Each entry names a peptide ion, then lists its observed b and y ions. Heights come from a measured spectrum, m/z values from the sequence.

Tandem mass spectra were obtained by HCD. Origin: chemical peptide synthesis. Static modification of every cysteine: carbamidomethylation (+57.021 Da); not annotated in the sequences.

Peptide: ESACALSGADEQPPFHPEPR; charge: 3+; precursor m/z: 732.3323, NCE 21
217.082,200 b2
272.172,600 y2
440.227,200 y7++
448.150,400 b4
488.754,1700 y8++
498.267,400 y4
519.187,500 b5
552.783,200 y9++
617.304,400 y10++
632.271,600 b6
674.818,1300 y11++
710.336,900 y12++
719.303,300 b7
738.847,5400 y13++
782.363,9999 y14++
838.905,5000 y15++
874.424,2800 y16++
879.447,200 y7
954.439,1300 y17++
962.413,300 b18++
976.500,500 y8
989.957,600 y18++

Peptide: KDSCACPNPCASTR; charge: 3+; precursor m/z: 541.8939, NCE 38
175.119,1999 y1
244.129,500 b2
246.100,200 b4++
276.167,900 y2
346.163,3401 y6++
363.199,1500 y3
434.236,3798 y4
491.192,900 b4
562.229,1999 b5
594.266,4399 y5
631.242,700 b11++
691.319,9999 y6
722.260,3300 b6
805.362,700 y7
819.312,300 b7
902.415,1000 y8
933.355,1200 b8

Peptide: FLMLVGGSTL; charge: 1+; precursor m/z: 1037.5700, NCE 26
261.160,2199 b2
320.182,100 y3
392.200,7797 b3
434.225,1400 y5
505.284,9999 b4
533.293,5200 y6
604.353,7001 b5
646.377,2700 y7
661.374,2199 b6
718.396,3000 b7
777.417,2400 y8
805.428,2500 b8
906.475,1200 b9